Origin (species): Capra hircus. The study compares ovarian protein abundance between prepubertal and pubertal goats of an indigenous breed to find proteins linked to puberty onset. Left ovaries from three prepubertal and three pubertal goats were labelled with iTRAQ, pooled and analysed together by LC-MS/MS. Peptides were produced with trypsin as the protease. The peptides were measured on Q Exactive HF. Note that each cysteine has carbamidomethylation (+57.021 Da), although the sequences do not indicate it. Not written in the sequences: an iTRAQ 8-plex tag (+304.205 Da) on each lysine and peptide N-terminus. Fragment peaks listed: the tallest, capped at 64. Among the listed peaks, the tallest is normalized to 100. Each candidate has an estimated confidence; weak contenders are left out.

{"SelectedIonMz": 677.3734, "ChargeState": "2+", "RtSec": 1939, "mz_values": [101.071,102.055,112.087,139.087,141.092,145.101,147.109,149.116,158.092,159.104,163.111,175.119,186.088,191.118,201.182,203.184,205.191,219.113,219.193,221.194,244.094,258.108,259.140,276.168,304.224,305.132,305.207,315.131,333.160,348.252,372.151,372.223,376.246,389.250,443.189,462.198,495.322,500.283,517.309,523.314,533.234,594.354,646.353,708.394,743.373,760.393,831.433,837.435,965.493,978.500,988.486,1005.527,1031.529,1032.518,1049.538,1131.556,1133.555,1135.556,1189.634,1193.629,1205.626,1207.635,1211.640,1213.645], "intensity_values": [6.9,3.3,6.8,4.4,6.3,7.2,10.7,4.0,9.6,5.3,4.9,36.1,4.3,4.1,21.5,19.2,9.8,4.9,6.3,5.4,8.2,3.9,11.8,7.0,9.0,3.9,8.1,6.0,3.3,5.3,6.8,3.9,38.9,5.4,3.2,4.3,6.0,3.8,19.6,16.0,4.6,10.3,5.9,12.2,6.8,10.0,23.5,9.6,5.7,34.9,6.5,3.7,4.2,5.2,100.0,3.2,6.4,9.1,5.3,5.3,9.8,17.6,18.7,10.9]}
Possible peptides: {"AFANEQLTR": "almost certain, 99%"}
Modified residues: only the fixed ones
Molecular formula: C52[13C]7H96N17[15N]O18
Theoretical neutral mass: 1352.7355 Da
Precursor error: -2.4 ppm
Explained intensity: 50%
Cleavages seen: 8 of 8
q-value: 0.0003
Neutral mass: 1352.732 Da
What each peak is:
- b1, 376.246
- y1, 175.119
- y8, 978.500
- y7, 831.433
- y4, 517.309
- b2, 523.314
- b4, 708.394
- y2-NH3, 259.140
- b3, 594.354
- y6, 760.393
- b5, 837.435
- y1-NH3, 158.092
- internal-NE, 244.094
- y2, 276.168
- Q immonium, 101.071
- internal-NEQ, 372.151
- y6-NH3, 743.373
- R-NH3 immonium, 112.087
- a2, 495.322
- internal-ANE, 315.131
- y5, 646.353
- b6, 965.493
- y3, 389.250
- a1, 348.252
- internal-FA, 219.113
- internal-AN, 186.088
- internal-FANE, 462.198
- internal-FA-CO, 191.118
- y3-NH3, 372.223
- internal-EQ, 258.108
- y4-NH3, 500.283
- E immonium, 102.055
- internal-ANEQ, 443.189